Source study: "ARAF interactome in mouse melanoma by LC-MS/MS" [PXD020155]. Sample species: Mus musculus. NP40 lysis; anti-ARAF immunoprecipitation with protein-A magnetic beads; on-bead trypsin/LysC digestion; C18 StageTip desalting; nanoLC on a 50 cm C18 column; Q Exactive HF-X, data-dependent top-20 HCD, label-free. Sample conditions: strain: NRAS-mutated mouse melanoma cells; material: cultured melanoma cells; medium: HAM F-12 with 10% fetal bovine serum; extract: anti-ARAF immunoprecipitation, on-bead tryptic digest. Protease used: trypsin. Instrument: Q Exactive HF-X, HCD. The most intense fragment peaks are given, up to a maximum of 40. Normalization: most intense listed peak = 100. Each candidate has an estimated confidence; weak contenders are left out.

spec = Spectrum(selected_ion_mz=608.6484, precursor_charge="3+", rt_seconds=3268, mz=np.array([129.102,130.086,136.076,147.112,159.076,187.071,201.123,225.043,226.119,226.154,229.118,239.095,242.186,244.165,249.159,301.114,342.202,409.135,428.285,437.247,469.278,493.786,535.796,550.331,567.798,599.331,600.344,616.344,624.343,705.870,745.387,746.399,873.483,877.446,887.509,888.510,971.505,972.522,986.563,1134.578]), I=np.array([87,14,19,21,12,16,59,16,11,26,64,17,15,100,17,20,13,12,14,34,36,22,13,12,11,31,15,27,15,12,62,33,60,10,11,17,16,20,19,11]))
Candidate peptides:
1. DANLYISGLPRTM[+15.9949]TQK (90%)
PTMs: oxidation on M13; Elemental formula: C78H130N22O26S; Monoisotopic mass: 1822.9247 Da; Matched intensity: 27%; Bonds covered: 7 of 15; Protein match: ELAV-like protein 1 (Elavl1, P70372); Location: 105-120; Observed mass: 1822.923 Da; Order not fixed by the main ion series: D1-A2, S7-L9, P10-Q15
Labelled peaks: 147.112 y1 | 877.446 y7 | 1134.578 y10 | 567.798 y10²⁺ | 624.343 y11²⁺ | 705.870 y12²⁺ | 187.071 b2 | 301.114 b3 | 129.102 y1-H2O | 130.086 y1-NH3 | 972.522 y8-H2O | 535.796 y10-CH4SO²⁺ | 159.076 a2 | 136.076 immonium Y